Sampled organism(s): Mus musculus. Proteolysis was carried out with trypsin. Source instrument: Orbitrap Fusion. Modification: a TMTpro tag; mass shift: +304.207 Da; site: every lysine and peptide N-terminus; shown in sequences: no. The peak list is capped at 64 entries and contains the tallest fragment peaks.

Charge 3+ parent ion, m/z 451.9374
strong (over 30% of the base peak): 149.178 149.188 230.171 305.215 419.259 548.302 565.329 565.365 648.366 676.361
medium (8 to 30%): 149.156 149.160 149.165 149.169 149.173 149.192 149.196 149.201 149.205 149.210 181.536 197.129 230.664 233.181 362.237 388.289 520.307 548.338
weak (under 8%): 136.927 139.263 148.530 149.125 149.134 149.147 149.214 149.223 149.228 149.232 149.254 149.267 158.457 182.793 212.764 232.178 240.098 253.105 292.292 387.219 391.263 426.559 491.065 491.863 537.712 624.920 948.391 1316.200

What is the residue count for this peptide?
7 amino acid residues.

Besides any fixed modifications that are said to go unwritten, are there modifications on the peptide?
The answer is no.

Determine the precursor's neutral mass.
The calculation (m/z − 1.00728) × 3 returns 1352.790 Da.

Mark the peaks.
305.215 [whole tag] | 362.237 [b1] | 391.263 [a2] | 419.259 [b2] | 520.307 [a3] | 548.302 [b3] | 548.338 [y2-NH3] | 565.365 [y2] | 648.366 [a4] | 676.361 [b4]

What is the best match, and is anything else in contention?
GGEQINK
Reliability: high, 90%
Other candidates: none in contention